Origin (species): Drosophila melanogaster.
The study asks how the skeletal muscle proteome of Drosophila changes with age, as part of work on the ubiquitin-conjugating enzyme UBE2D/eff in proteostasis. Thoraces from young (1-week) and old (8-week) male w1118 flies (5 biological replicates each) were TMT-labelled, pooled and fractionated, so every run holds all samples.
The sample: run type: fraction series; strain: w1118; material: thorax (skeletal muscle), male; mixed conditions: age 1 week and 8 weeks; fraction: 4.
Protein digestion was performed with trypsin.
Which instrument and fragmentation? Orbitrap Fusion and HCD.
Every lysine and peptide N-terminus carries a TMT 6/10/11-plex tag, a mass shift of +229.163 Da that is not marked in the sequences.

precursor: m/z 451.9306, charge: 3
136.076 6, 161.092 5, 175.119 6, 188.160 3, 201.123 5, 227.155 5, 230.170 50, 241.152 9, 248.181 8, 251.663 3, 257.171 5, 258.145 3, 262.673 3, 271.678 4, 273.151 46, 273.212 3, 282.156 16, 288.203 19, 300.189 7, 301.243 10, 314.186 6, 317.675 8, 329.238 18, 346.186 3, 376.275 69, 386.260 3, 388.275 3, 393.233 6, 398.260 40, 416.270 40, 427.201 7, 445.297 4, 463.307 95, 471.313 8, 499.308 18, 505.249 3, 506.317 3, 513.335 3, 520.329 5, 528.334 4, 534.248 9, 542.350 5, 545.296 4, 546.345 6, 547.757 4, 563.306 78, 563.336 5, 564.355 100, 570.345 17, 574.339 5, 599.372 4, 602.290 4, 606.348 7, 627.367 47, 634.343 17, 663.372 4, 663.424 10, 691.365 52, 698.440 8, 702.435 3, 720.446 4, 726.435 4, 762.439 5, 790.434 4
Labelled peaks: 376.275 [y1 +K], 463.307 [y2 +S], 564.355 [y3 +T], 663.424 [y4 +V], 720.446 [y5 +G], 329.238 [b1 +V], 416.270 [b2 +S], 563.306 [b3 +M(+15.99)], 634.343 [b4 +A], 691.365 [b5 +G], 790.434 [b6 +V], 445.297 [y2-H2O], 546.345 [y3-H2O], 702.435 [y5-H2O], 398.260 [b2-H2O], 499.308 [b3-CH4SO], 545.296 [b3-H2O], 570.345 [b4-CH4SO], 627.367 [b5-CH4SO], 726.435 [b6-CH4SO], 301.243 [a1], 388.275 [a2], 606.348 [a4], 663.372 [a5], 762.439 [a6], 201.123 [int. VT], 258.145 [int. GVT], 230.170 [intact tag]
Sequence: VSM(+15.99)AGVTSK
Confidence: firm
Lower-ranked matches: none in contention
Precursor neutral mass: 1352.770 Da; Residues whose order the peaks leave open: none